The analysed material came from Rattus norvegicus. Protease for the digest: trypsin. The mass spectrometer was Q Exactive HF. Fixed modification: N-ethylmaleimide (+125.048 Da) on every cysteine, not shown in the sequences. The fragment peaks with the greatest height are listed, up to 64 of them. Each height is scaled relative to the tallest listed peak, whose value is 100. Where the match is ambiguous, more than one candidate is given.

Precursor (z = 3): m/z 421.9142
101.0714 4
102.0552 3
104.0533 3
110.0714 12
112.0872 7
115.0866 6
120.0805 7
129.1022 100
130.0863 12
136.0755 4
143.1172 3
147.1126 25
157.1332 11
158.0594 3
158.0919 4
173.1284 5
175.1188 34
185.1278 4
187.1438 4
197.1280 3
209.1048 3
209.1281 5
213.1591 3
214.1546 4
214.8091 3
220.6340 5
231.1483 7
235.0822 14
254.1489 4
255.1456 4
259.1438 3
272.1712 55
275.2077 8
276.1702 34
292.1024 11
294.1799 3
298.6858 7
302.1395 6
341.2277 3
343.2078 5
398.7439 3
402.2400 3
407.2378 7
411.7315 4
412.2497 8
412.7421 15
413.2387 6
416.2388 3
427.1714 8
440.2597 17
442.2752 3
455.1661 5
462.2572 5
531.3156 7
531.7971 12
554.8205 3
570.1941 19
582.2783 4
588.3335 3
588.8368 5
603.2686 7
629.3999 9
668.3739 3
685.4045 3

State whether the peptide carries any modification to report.
No reportable modification.

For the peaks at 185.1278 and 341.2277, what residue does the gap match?
The distance between the peaks is 156.0999, which fits the residue mass of arginine (R), 156.1011.

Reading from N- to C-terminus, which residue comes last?
Arginine, R.

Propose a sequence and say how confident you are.
ALRTPERPPAR
P(correct): 98%

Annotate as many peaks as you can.
175.1188: y_1
343.2078: y_3
440.2597: y_4
220.6340: y_4^2
298.6858: y_5^2
411.7315: y_7^2
462.2572: y_8^2
185.1278: b_2
341.2277: b_3
442.2752: b_4
668.3739: b_6
412.7421: b_7^2
158.0919: y_1-17
531.7971: y_9-17^2
588.3335: y_10-17^2
157.1332: a_2
416.2388: parent-17^3
102.0552: E immonium
112.0872: R-17 immonium
588.8368: y_10-17^2 M+1

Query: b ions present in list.
b2, b3, b4, b6 and b7.

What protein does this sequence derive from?
Tripartite motif-containing protein 72 (Trim72, A0JPQ4), residues 402 to 412.

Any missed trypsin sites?
n = 1; after R3.

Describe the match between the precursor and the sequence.
The calculated m/z comes out at 421.9142, for an error of 0.0 ppm.